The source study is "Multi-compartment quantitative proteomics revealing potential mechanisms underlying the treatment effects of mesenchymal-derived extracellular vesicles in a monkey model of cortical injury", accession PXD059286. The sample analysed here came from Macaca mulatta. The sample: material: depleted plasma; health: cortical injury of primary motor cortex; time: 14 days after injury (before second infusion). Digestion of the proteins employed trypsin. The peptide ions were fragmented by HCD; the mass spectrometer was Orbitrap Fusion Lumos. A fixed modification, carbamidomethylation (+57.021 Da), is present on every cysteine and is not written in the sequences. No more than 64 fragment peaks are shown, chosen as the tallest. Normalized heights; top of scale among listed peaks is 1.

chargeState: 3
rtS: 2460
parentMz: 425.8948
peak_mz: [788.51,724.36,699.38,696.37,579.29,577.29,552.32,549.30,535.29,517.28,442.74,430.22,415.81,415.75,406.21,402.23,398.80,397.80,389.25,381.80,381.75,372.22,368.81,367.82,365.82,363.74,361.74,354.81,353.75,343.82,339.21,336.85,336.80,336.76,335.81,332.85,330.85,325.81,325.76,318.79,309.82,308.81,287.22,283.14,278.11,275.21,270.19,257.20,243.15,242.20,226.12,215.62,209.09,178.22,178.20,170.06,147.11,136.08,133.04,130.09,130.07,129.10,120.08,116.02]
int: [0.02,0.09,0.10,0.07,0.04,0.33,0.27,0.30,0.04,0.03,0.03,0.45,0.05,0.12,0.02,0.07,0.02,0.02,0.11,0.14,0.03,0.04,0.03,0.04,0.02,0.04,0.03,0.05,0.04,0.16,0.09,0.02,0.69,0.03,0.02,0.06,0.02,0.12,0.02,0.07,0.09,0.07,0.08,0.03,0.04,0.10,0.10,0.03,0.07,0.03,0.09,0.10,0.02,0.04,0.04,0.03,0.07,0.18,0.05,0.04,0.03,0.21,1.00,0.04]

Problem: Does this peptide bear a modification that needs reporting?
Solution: None to report.

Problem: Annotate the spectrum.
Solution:
147.11 y1 +K
275.21 y2 +K
389.25 y3 +N
552.32 y4 +Y
699.38 y5 +F
270.19 b2 +RL
430.22 b3 +C
215.62 b3²⁺
577.29 b4 +F
724.36 b5 +F
129.10 y1-H2O
130.09 y1-NH3
257.20 y2-H2O
372.22 y3-NH3
535.29 y4-NH3
242.20 a2
402.23 a3
549.30 a4
696.37 a5
243.15 int(NK)
278.11 int(YN)
406.21 int(YNK)
120.08 imm(F)
133.04 imm(C(cam))
136.08 imm(Y)

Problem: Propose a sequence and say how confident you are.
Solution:
#1 RLCFFYNKK, probability 0.99

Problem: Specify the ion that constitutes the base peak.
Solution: The signal at m/z 120.08 is annotated imm(F): the immonium ion of phenylalanine.